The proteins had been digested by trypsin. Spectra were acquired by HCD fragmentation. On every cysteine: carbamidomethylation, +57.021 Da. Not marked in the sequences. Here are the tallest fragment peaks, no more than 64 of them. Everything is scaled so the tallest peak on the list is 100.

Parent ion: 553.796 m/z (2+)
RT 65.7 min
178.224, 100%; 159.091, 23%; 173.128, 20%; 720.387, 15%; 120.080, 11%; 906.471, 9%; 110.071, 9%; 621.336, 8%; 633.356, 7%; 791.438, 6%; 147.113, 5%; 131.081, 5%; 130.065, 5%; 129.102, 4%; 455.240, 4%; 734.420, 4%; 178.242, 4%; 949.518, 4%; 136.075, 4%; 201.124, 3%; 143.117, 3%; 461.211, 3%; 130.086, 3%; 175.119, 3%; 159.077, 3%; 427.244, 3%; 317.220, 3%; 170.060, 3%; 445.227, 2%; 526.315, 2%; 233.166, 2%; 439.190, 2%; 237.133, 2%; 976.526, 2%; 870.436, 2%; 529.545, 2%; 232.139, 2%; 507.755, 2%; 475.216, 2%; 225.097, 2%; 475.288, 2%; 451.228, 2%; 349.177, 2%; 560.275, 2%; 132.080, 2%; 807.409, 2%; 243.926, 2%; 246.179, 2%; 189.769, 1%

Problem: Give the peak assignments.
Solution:
| m/z | ion |
|---|---|
| 147.113 | y1 +K |
| 246.179 | y2 +V |
| 317.220 | y3 +A |
| 475.288 | y5 +SA |
| 633.356 | y7 +SA |
| 720.387 | y8 +S |
| 906.471 | y9 +W |
| 201.124 | b2 +SL |
| 129.102 | y1-H2O |
| 130.086 | y1-NH3 |
| 445.227 | y9-NH3^2 |
| 173.128 | a2 |
| 159.091 | imm W |

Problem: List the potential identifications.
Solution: SLWSSASAAVK
Conf.: confident, 99%
Other contenders: none found

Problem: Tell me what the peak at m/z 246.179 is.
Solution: m/z 246.179 is assigned as y2, that is, the last 2 residues (VK), charge 1+.